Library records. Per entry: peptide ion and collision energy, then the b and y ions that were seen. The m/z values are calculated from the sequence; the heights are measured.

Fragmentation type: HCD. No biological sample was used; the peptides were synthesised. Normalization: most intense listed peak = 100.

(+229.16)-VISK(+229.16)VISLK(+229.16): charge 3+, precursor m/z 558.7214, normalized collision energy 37
329.239 | 71 b1
376.276 | 50 y1
442.323 | 29 b2
443.810 | 50 b4^2+
489.360 | 29 y2
493.344 | 71 b5^2+
529.355 | 7 b3
549.886 | 71 b6^2+
573.405 | 14 y6^2+
576.392 | 86 y3
593.402 | 43 b7^2+
616.921 | 50 y7^2+
649.944 | 14 b8^2+
673.463 | 100 y8^2+
689.476 | 50 y4
788.544 | 21 y5

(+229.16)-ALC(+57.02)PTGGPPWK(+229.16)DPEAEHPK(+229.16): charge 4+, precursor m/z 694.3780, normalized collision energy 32
237.168 | 7 y2^2+
301.207 | 4 b1
305.697 | 19 y3^2+
370.219 | 3 y4^2+
376.276 | 8 y1
405.737 | 11 y5^2+
414.291 | 6 b2
470.258 | 1 y6^2+
473.328 | 100 y2
518.785 | 62 y7^2+
574.322 | 18 b3
597.998 | 1 y11^3+
610.387 | 7 y3
630.349 | 18 y12^3+
649.356 | 4 y13^3+
668.363 | 4 y14^3+
734.397 | 4 y16^3+
739.430 | 2 y4
754.927 | 3 y9^2+
768.061 | 16 b17^3+
772.422 | 3 b5
810.467 | 2 y5
812.458 | 4 b11^2+
829.444 | 4 b6
847.967 | 2 y10^2+
869.971 | 43 b12^2+
886.465 | 17 b7
896.493 | 9 y11^2+
945.020 | 3 y12^2+
973.530 | 1 y13^2+
983.019 | 5 b14^2+
983.518 | 5 b8
1002.041 | 3 y14^2+
1018.537 | 3 b15^2+
1036.562 | 3 y7
1083.059 | 16 b16^2+
1101.091 | 1 y16^2+
1151.589 | 2 y8

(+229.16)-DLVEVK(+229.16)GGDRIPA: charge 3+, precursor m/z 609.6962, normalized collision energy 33
187.108 | 71 y2
300.192 | 5 y3
345.197 | 39 b1
456.293 | 38 y4
458.281 | 18 b2
521.814 | 6 y8^2+
557.350 | 20 b3
571.348 | 44 y9^2+
571.863 | 48 b6^2+
628.884 | 6 b8^2+
635.869 | 17 y10^2+
686.392 | 100 b4
741.946 | 48 y12^2+
764.448 | 5 b10^2+
785.461 | 7 b5

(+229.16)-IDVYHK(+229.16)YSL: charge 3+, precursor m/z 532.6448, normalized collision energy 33
110.071 | 68 immonium H
132.102 | 3 y1
219.134 | 8 y2
343.254 | 45 b1
382.197 | 5 y3
429.240 | 60 b5^2+
438.761 | 31 y5^2+
458.281 | 62 b2
520.292 | 8 y6^2+
557.350 | 62 b3
569.827 | 14 y7^2+
607.869 | 37 b6^2+
627.340 | 5 y8^2+
689.400 | 2 b7^2+
720.413 | 100 b4
739.455 | 45 y4
876.514 | 17 y5